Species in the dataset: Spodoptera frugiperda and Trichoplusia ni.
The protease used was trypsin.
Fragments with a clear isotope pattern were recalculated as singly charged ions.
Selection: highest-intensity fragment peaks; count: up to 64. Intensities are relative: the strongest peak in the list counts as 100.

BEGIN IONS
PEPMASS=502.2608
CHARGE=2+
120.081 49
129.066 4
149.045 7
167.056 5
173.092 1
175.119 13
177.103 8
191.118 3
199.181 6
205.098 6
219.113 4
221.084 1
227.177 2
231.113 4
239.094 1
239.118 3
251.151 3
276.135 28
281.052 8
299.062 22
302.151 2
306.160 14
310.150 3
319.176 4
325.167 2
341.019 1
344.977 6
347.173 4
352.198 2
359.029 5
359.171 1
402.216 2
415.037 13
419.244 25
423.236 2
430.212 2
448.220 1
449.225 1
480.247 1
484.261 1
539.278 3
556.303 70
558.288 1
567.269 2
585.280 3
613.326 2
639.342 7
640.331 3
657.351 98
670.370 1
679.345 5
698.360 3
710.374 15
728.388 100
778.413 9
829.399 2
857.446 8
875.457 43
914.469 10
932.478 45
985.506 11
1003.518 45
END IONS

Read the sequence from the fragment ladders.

Precursor (2+) at m/z 502.2608: neutral mass 1002.507 Da.

y ions, from the C-terminus, starting at water plus a proton (19.018):
y1 175.119: +156.101 = R
y2 306.160: +131.041 = M
y3 419.244: +113.084 = L/I
y4 556.303: +137.059 = H
y5 657.351: +101.048 = T
y6 728.388: +71.037 = A
y7 875.457: +147.069 = F
y8 932.478: +57.021 = G
Step from the last y ion to MH+: 71.04 = A

With a proton (1.007) as the starting point, the b ladder from the N-terminus reads:
b(n) 129.066: +128.059 = possibly Q, or A + G (order not shown)
b(n) 276.135: +147.069 = F
b(n) 347.173: +71.038 = A
b(n) 448.220: +101.047 = T
b(n) 585.280: +137.060 = H
b(n) 698.360: +113.080 = L/I
b(n) 829.399: +131.039 = M
Beyond the last b ion, up to the whole peptide (MH+, less water): 156.10 = R

With a calculated mass of 1002.507 Da, AGFATHLMR is the matched peptide. The masses do not tell L from I, so that choice is not read from the ladders.

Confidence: 0.99
Labelled peaks: y1 = 175.119; y2 = 306.160; y3 = 419.244; y4 = 556.303; y5 = 657.351; y6 = 728.388; y7 = 875.457; y8 = 932.478; b2 = 129.066; b3 = 276.135; b4 = 347.173; b5 = 448.220; b6 = 585.280; b7 = 698.360; b8 = 829.399; y3-NH3 = 402.216; y4-NH3 = 539.278; y5-H2O = 639.342; y5-NH3 = 640.331; y6-H2O = 710.374; y7-H2O = 857.446; y8-H2O = 914.469; b5-H2O = 430.212; b6-H2O = 567.269; a4 = 319.176; a7 = 670.370; precursor = 1003.518; internal AT = 173.092; internal GF-CO = 177.103; internal FA-CO = 191.118; internal GF = 205.098; internal FA = 219.113; internal HL = 251.151; internal ATH = 310.150; internal THL = 352.198; internal ATHL = 423.236; imm. F = 120.081